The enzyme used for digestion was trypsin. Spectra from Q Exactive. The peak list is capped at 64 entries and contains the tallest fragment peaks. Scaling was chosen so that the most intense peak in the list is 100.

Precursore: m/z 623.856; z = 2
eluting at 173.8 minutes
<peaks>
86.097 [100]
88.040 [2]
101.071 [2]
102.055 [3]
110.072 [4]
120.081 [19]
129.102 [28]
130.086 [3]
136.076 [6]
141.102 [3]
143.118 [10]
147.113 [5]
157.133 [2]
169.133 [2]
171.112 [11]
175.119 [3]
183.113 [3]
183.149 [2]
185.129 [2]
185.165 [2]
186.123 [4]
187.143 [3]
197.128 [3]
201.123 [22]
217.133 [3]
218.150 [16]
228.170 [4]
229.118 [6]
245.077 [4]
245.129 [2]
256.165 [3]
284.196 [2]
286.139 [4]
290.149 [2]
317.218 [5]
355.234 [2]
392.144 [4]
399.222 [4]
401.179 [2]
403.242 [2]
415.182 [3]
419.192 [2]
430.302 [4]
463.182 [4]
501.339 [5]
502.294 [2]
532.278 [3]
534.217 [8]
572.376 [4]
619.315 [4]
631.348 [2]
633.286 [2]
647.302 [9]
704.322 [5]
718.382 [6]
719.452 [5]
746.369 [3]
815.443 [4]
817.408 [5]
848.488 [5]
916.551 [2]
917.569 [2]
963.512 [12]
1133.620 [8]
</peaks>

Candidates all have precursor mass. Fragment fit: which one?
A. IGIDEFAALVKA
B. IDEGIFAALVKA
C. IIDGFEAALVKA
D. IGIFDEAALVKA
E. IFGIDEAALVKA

The peptide is IGIDEFAALVKA (A). Matched b and y ions per candidate: 13 for A, 11 for B, 10 for C, 11 for D and 8 for E.

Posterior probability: 99%
Ions assigned:
- 86.097: imm L/I
- 201.123: y(2)-NH3
- 120.081: imm F
- 218.150: y(2)
- 963.512: y(9)
- 171.112: b(2)
- 143.118: a(2)
- 1133.620: y(11)
- 229.118: internal ID
- 317.218: y(3)
- 501.339: y(5)
- 848.488: y(8)
- 817.408: b(8)
- 286.139: internal GID
- 245.077: internal DE
- 572.376: y(6)
- 228.170: internal VK
- 463.182: internal DEFA
- 430.302: y(4)
- 392.144: internal DEF
- 399.222: b(4)
- 102.055: imm E
- 746.369: b(7)
- 256.165: internal AAL
- 415.182: internal GIDE
- 284.196: b(3)
- 290.149: internal FAA
- 185.129: internal AL
- 355.234: internal AALV
- 157.133: internal AL-CO
- 419.192: internal EFAA
- 88.040: imm D